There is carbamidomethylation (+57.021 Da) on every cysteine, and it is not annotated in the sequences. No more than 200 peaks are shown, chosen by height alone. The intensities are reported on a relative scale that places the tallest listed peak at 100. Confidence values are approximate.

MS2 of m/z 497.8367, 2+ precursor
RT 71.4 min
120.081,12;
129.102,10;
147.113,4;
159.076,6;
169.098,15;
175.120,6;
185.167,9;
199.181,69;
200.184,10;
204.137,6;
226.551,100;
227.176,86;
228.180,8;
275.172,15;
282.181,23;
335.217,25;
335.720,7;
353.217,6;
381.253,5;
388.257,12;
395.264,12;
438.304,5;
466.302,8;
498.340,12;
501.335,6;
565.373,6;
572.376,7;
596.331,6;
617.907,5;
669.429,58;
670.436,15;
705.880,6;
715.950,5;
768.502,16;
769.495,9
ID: LLVPALIAGK (confident, 99%)
Molecular formula: C48H87N11O11
Precursor error: +0.2 ppm
Intensity explained: 69%
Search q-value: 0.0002
Measured neutral mass: 993.659 Da
Labelled peaks:
147.113 → y1
204.137 → y2
275.172 → y3
388.257 → y4
501.335 → y5
572.376 → y6
669.429 → y7
335.217 → y7++
768.502 → y8
227.176 → b2
129.102 → y1-H2O
199.181 → a2
169.098 → internal PA
282.181 → internal PAL
381.253 → internal LVPA
395.264 → internal PALI
466.302 → internal PALIA
200.184 → a2 iso1
228.180 → b2 iso1
335.720 → y7++ iso1
670.436 → y7 iso1

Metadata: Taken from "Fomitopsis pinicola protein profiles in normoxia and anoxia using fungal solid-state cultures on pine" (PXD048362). Organism(s): Fomitopsis pinicola. The enzyme used for digestion was trypsin. Mass spectrometer used: Orbitrap Exploris 480.